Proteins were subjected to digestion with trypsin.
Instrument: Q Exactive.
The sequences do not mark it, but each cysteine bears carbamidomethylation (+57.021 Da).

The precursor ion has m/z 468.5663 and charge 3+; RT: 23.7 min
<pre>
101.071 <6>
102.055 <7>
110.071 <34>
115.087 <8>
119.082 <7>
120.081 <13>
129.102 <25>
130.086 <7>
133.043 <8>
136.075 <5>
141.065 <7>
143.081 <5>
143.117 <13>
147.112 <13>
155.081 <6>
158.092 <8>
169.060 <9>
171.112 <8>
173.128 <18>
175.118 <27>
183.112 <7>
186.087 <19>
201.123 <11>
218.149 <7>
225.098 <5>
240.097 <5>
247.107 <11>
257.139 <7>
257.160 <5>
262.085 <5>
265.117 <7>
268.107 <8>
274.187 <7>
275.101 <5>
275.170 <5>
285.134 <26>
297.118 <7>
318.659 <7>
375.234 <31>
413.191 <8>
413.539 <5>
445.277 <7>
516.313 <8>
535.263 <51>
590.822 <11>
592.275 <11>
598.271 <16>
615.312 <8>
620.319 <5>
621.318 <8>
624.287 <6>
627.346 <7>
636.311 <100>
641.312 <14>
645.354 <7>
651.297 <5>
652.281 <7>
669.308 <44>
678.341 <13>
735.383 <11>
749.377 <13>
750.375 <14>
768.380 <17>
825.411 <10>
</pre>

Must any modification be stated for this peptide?
No, none.

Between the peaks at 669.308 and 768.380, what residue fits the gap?
The interval measures 99.072 and matches valine (V), residue mass 99.068.

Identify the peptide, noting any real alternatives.
FHQGAGAVTCTVR (99%)

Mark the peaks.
[(636.311, "y5"), (535.263, "y4"), (669.308, "b7"), (110.071, "immonium H"), (375.234, "y3"), (175.118, "y1"), (285.134, "b2"), (186.087, "int QG"), (173.128, "int VT-CO"), (768.380, "b8"), (598.271, "b6"), (641.312, "a7"), (120.081, "immonium F"), (143.117, "int AV-CO"), (735.383, "y6"), (201.123, "int VT"), (171.112, "int AV"), (413.191, "b3"), (158.092, "y1-NH3"), (133.043, "immonium C(cam)"), (274.187, "y2"), (318.659, "y5 2+"), (652.281, "b7-NH3"), (183.112, "int VT-H2O"), (257.139, "a2"), (101.071, "immonium Q"), (651.297, "b7-H2O"), (262.085, "int TC"), (257.160, "y2-NH3")]

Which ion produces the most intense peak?
The ion observed at m/z 636.311 is y5. It represents the last 5 residues (TCTVR), charge 1+.

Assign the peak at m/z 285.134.
Ion: b2. m/z: 285.134. Corresponds to the first 2 residues (FH), charge 1+.

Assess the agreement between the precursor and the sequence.
The expected m/z is 468.5665, making the error -0.4 ppm.